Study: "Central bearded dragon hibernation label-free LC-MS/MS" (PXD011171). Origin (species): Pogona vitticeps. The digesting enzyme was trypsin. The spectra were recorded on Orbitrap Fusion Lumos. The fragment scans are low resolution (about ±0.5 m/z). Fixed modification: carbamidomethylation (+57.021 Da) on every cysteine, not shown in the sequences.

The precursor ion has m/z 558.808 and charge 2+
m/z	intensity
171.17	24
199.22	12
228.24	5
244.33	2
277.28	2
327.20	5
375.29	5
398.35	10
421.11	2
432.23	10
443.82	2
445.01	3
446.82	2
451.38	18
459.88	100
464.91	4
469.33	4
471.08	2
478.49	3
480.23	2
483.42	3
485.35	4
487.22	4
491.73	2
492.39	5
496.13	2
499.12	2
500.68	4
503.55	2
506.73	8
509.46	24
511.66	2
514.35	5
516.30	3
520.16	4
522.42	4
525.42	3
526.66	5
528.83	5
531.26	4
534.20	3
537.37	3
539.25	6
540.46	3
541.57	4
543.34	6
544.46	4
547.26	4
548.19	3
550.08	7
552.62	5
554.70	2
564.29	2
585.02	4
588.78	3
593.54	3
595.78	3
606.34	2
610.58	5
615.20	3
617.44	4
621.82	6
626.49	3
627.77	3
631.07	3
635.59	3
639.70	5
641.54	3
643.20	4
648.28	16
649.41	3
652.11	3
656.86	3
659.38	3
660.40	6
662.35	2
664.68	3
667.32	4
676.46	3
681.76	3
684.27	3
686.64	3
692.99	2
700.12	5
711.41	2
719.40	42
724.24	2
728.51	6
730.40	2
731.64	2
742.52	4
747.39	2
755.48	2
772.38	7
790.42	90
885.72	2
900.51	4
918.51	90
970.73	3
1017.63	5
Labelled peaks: 171.17 -> a_2, 199.22 -> b_2, 327.20 -> b_3, 375.29 -> y_3, 398.35 -> b_4, 432.23 -> y_4, 451.38 -> b_5-H2O, 459.88 -> y_9²⁺, 469.33 -> b_5, 509.46 -> y_10²⁺, 543.34 -> y_5-H2O, 648.28 -> y_6, 649.41 -> y_6 iso1, 719.40 -> y_7, 742.52 -> b_8, 772.38 -> y_8-H2O, 790.42 -> y_8, 900.51 -> y_9-H2O, 918.51 -> y_9, 1017.63 -> y_10
Peptide candidates:
- VVKAASEGPMK: 0.99
PTMs: none | Formula: C48H85N13O15S | Explained intensity: 64% | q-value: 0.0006 | Species: Pogona vitticeps | Precursor neutral mass: 1115.601 Da